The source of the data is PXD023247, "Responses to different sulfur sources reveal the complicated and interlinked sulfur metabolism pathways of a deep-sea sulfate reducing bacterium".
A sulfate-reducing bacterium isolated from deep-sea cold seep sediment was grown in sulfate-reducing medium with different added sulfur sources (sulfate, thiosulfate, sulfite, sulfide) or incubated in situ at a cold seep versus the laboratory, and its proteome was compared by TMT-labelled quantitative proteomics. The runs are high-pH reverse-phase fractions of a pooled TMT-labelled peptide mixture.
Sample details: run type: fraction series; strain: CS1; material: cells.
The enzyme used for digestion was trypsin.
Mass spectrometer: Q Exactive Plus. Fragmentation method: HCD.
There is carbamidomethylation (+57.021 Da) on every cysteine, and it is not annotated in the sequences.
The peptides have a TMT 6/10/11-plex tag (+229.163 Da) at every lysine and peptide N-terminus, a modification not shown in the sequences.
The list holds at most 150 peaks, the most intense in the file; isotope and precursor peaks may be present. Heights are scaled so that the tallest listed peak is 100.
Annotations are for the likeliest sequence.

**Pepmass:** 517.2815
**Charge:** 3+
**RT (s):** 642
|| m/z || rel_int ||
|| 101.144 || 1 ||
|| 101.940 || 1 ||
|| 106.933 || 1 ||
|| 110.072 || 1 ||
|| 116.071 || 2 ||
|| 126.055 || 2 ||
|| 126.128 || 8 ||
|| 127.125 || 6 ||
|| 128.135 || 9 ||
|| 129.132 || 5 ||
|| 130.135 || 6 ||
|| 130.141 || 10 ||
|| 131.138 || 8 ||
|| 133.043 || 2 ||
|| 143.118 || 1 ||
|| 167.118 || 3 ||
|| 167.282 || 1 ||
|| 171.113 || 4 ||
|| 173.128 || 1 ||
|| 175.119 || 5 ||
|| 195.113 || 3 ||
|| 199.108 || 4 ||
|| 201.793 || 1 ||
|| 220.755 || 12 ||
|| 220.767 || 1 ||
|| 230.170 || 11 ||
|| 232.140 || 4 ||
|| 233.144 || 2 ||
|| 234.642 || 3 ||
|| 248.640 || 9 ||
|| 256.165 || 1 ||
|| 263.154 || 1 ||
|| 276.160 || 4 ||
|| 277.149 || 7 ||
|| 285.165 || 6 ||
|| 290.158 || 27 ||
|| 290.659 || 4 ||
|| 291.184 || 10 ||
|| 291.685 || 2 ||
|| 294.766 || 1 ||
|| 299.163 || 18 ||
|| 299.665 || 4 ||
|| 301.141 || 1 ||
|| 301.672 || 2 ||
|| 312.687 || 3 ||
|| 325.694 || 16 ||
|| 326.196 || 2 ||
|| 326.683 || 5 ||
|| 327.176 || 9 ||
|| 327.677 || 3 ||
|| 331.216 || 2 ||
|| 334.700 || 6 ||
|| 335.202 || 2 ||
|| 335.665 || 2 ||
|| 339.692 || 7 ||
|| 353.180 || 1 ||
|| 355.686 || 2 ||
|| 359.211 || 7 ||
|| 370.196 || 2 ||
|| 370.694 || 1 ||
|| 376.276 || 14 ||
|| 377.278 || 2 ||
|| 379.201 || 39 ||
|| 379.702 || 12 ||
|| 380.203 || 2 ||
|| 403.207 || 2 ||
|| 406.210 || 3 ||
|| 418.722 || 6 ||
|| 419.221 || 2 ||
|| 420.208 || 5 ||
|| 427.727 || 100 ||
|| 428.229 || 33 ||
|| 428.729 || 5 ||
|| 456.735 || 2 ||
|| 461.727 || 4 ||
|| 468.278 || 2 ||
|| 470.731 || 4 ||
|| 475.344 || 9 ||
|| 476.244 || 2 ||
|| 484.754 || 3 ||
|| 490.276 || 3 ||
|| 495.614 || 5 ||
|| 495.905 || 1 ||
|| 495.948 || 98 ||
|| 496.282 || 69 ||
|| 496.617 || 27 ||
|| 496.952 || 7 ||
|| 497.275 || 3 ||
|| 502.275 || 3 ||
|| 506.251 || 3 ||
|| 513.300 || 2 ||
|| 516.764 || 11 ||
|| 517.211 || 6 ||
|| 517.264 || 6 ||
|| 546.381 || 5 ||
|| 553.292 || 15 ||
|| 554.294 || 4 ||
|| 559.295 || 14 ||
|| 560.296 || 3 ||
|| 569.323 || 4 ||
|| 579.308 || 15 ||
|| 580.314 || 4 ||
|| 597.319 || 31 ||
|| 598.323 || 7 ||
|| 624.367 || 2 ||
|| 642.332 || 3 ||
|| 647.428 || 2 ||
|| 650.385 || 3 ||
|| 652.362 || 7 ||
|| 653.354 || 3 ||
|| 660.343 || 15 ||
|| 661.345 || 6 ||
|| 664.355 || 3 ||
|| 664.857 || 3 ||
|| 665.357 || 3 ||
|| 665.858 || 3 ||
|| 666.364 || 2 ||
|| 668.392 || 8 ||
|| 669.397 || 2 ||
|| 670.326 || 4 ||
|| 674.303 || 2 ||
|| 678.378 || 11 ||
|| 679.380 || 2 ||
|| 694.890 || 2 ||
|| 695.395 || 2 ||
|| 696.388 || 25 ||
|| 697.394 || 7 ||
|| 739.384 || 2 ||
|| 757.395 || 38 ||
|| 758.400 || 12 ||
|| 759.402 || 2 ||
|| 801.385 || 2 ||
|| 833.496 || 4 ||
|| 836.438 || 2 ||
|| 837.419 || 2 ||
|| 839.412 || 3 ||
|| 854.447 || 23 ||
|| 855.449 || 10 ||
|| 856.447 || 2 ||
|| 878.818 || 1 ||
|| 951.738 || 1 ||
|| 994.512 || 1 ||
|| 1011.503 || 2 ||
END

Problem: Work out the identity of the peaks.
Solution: 175.12 (y1) | 403.21 (y3) | 502.28 (y4) | 559.30 (y5) | 660.34 (y6) | 757.40 (y7) | 379.20 (y7++) | 854.45 (y8) | 427.73 (y8++) | 359.21 (b1) | 248.64 (b2++) | 597.32 (b3) | 299.16 (b3++) | 696.39 (b4) | 642.33 (y6-H2O) | 739.38 (y7-H2O) | 370.20 (y7-H2O++) | 836.44 (y8-H2O) | 837.42 (y8-NH3) | 418.72 (y8-H2O++) | 579.31 (b3-H2O) | 290.16 (b3-H2O++) | 678.38 (b4-H2O) | 339.69 (b4-H2O++) | 331.22 (a1) | 468.28 (a2) | 569.32 (a3) | 668.39 (a4) | 167.12 (int PP-CO) | 171.11 (int PT-CO) | 195.11 (int PP) | 199.11 (int PT) | 353.18 (int PPTG) | 110.07 (imm. H) | 230.17 (tag ion) | 126.13 (tag reporter) | 127.13 (tag reporter) | 128.14 (tag reporter) | 129.13 (tag reporter) | 130.14 (tag reporter) | 130.14 (tag reporter) | 131.14 (tag reporter) | 290.66 (b3-H2O++ isotope) | 299.67 (b3++ isotope) | 370.69 (y7-H2O++ isotope) | 379.70 (y7++ isotope) | 380.20 (y7++ 2nd isotope) | 419.22 (y8-H2O++ isotope) | 428.23 (y8++ isotope) | 428.73 (y8++ 2nd isotope) | 560.30 (y5 isotope) | 580.31 (b3-H2O isotope) | 598.32 (b3 isotope) | 661.35 (y6 isotope) | 669.40 (a4 isotope) | 679.38 (b4-H2O isotope) | 697.39 (b4 isotope) | 758.40 (y7 isotope) | 759.40 (y7 2nd isotope) | 855.45 (y8 isotope) | 856.45 (y8 2nd isotope)

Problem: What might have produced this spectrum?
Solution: EHTVPPTGVNNR - 0.99

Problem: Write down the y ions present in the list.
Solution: y1, y3, y4, y5, y6, y7 and y8.

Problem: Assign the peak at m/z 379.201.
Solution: m/z 379.201: y7++, the last 7 residues (PTGVNNR), charge 2+.

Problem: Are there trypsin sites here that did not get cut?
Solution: No site was missed.